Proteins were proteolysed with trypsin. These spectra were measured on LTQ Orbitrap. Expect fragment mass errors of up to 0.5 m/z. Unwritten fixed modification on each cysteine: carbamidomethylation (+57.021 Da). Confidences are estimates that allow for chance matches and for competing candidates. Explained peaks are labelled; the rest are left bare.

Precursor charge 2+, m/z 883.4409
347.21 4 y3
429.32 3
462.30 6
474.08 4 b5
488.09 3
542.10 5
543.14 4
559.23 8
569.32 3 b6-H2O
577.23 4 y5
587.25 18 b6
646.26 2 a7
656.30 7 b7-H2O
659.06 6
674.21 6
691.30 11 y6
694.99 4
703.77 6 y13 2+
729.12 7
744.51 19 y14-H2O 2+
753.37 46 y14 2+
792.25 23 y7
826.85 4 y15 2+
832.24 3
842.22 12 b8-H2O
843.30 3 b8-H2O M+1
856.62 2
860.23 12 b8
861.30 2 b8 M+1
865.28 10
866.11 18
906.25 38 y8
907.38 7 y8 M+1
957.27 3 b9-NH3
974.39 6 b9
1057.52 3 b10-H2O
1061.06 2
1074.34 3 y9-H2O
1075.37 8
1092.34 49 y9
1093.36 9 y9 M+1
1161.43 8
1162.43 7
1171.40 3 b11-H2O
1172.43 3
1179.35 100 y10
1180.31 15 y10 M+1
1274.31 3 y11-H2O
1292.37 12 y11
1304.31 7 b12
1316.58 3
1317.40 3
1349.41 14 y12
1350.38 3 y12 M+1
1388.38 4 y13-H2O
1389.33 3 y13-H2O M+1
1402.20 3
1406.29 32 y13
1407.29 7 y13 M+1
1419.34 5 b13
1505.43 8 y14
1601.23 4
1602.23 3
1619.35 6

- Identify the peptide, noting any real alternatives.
  LFVGGLSWNTNDDSLK
Assignment confidence: confident

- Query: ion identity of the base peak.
  The identity of the m/z 1179.35 peak is y10: the last 10 residues (SWNTNDDSLK), charge 1+.

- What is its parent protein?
  Os01g0916600 protein (Os01g0916600, A0A0P0VC83), residues 39 to 54.